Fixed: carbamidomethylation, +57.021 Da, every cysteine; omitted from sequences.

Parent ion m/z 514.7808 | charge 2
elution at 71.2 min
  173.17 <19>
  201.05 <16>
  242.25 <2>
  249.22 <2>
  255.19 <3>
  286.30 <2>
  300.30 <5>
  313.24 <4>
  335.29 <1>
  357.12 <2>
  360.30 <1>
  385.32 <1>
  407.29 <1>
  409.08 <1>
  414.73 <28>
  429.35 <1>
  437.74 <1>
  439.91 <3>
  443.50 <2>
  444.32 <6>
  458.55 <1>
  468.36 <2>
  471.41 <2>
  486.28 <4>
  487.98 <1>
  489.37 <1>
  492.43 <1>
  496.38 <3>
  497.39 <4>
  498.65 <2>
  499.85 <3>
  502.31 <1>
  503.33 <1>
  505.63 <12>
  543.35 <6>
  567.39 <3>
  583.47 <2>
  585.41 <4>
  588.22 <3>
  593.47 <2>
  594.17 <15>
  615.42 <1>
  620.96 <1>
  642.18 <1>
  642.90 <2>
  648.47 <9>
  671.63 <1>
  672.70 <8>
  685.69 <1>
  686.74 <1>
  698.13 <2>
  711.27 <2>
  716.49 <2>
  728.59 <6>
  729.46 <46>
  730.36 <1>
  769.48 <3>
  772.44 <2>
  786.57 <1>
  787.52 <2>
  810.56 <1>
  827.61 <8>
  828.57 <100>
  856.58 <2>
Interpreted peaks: y3 +ASK(+8) = 313.24, y4 +M = 444.32, y5 +V = 543.35, y7 +GE = 729.46, y8 +V = 828.57, y8++ = 414.73, b2 +SI = 201.05, b3 +V = 300.30, b5 +GE = 486.28, b6 +V = 585.41, b7 +M = 716.49, b6-H2O = 567.39, b8-H2O = 769.48, a2 = 173.17, precursor-H2O++ = 505.63, y7 M+1 = 730.36
Top hit: SIVGEVMASK(+8)
Assignment confidence: 99%
PTMs: a heavy SILAC label on K10
Precursor error: +0.7 ppm
Explained intensity: 68%
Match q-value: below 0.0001
Species: Staphylococcus aureus
Precursor neutral mass: 1027.547 Da
Order taken from the database: S1-I2, G4-E5, A8-K10

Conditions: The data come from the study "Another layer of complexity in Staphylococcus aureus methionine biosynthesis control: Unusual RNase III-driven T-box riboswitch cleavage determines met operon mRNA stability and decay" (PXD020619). The analysed material came from Staphylococcus aureus subsp. aureus str. Newman. Proteins were digested with trypsin. Fragmentation by CID. Expect fragment mass errors of up to 0.5 m/z.